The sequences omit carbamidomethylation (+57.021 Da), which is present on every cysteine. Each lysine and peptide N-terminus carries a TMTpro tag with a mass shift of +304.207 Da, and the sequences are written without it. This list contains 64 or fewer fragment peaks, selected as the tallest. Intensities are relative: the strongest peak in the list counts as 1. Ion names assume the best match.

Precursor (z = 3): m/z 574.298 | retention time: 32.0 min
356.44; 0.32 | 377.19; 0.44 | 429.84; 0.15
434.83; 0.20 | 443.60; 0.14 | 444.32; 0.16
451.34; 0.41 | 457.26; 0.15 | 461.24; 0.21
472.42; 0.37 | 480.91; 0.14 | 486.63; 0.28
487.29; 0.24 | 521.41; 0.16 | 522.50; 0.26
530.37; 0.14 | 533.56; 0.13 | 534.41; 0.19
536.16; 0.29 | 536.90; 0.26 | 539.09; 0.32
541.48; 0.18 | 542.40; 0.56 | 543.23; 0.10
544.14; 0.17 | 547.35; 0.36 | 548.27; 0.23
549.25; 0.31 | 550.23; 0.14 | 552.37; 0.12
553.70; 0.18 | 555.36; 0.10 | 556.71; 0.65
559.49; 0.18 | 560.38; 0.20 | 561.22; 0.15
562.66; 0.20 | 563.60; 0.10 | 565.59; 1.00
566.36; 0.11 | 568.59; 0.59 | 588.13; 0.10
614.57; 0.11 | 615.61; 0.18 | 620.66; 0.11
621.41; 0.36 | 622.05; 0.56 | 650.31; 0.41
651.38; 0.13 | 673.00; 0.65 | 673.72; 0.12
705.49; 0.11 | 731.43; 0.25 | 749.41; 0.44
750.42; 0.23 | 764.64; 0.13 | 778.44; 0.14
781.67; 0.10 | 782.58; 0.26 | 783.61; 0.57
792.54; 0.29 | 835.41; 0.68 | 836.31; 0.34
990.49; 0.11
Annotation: y3 (377.19); b6(2+) (472.42); y9(2+) (486.63); b2 (547.35); y5 (549.25); y5 isotope (550.23); p-18(3+) (568.59); b9(2+) (615.61); y6 (650.31); y6 isotope (651.38); b10(2+) (673.00); b4-18 (731.43); b4 (749.41); b4 isotope (750.42); y7 (778.44); y8 (835.41); y8 isotope (836.31)
Call: LETTHGQTGDTTR (confidence 99%)
Modifications: only the fixed ones; Chemical formula: C64[13C]7H118N20[15N]2O27; Backbone bonds with an ion: 8 of 12; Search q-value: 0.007; Protein's organism: Homo sapiens; Observed mass: 1719.872 Da

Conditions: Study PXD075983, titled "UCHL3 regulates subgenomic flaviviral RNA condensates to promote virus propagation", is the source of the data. The sample was sourced from Homo sapiens. The sample: strain: HEK293; material: streptavidin pulldown of cell lysate; extract: biotinylated proteins (BASU proximity labelling, streptavidin enrichment); mixed conditions: ZIKV sfRNA-BoxB or control RNA motif, Zika virus or mock infection. The peptides come from proteins digested with trypsin. Run on Q Exactive HF, fragmented with CID. MS2 resolution: low (0.5 m/z tolerance).